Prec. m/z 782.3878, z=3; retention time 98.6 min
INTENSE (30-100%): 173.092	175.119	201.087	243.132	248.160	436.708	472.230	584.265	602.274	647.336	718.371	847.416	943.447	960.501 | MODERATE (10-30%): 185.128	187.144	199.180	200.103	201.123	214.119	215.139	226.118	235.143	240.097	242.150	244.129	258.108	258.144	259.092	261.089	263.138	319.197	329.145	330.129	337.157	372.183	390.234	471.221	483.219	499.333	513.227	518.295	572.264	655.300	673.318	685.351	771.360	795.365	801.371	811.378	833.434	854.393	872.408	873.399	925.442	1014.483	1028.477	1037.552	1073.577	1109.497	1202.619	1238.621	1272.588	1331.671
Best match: TAATDAAAQAAAEELLEAEQAATK (confidence 99%)
Elemental formula: C97H161N27O40 | Theoretical neutral mass: 2344.1394 Da | Precursor mass error: +0.9 ppm | Explained intensity: 65% | Backbone bonds with an ion: 18 of 23 | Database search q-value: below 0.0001 | Observed mass: 2344.142 Da | Stretches of unproven order: T1-A2, T4-A7, T23-K24
Explained peaks:
847.416	y8
718.371	y7
173.092	b2
960.501	y9
201.087	int(AE)
248.160	y2
647.336	y6
602.274	b7
243.132	int(EL)
943.447	b11
584.265	b7-H2O
872.408	b10
215.139	int(EL-CO)
390.234	y4
259.092	int(EE)
319.197	y3
258.108	int(EQ)
801.371	b9
1073.577	y10
330.129	int(AEE)
925.442	b11-H2O
214.119	int(AAA)
673.318	b8
854.393	b10-H2O
226.118	b3-H2O
329.145	int(AEQ)
1202.619	y11
244.129	b3
655.300	b8-H2O
200.103	int(AQ)
518.295	y5
240.097	int(EQ-H2O)
1014.483	b12
1331.671	y12
513.227	b6-H2O

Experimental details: Source species: Phaeocystis antarctica. Protein cleavage by trypsin. Which instrument? Q Exactive.